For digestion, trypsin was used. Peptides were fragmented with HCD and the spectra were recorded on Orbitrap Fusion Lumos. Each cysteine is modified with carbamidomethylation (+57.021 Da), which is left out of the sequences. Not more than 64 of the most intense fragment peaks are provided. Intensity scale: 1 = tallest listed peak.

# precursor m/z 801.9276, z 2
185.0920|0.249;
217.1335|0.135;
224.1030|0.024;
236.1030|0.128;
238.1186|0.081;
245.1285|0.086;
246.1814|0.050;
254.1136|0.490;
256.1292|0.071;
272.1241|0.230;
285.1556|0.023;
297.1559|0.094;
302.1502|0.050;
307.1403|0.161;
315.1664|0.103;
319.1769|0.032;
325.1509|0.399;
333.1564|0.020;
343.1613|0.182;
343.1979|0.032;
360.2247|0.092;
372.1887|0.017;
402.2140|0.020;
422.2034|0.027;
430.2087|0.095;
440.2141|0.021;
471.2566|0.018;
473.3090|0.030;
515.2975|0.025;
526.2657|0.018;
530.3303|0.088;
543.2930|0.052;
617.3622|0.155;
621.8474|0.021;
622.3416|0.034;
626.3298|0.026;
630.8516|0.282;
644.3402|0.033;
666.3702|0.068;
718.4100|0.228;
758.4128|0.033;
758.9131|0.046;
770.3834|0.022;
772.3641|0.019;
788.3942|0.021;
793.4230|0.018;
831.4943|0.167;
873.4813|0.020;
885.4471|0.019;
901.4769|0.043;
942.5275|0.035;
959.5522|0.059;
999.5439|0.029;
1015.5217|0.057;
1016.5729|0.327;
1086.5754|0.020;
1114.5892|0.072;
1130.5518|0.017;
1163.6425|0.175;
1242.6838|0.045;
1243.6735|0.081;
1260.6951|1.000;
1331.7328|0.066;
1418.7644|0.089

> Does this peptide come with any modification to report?
No, none.

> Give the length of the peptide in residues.
It has 16 residues.

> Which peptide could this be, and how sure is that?
SPSAPFGQLTSGLNVK - very strong

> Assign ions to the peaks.
1260.70 y_12
254.11 b_3-H2O
325.15 b_4-H2O
1016.57 y_10
630.85 y_12^2+
185.09 b_2
272.12 b_3
718.41 y_7
343.16 b_4
1163.64 y_11
831.49 y_8
617.36 y_6
217.13 internal PF-CO
315.17 a_4
430.21 internal PFGQ
360.22 y_3
1418.76 y_14
530.33 y_5
245.13 internal PF
1243.67 y_12-NH3
238.12 internal PSA-H2O
256.13 internal PSA
666.37 y_13^2+
1331.73 y_13
959.55 y_9
543.29 internal PFGQL
302.15 internal PFG
246.18 y_2
758.91 y_15^2+ isotope
1242.68 y_12-H2O
942.53 y_9-NH3
622.34 y_12-NH3^2+
758.41 y_15^2+
644.34 internal PFGQLT
343.20 y_3-NH3
473.31 y_4
999.54 y_10-NH3
422.20 b_5-H2O
285.16 internal GLN
440.21 b_5
621.85 y_12-H2O^2+
333.16 internal FGQ
885.45 b_9
772.36 b_8
793.42 precursor-NH3^2+
1130.55 b_12
372.19 internal SGLN

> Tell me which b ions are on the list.
b2, b3, b4, b5, b8, b9 and b12.

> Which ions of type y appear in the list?
y2, y3, y4, y5, y6, y7, y8, y9, y10, y11, y12, y13, y14 and y15.

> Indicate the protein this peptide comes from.
AMP-dependent synthetase/ligase domain-containing protein (CTHT_0028540, G0S7R4, Chaetomium thermophilum), residues 74 to 89.

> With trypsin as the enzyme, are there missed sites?
None.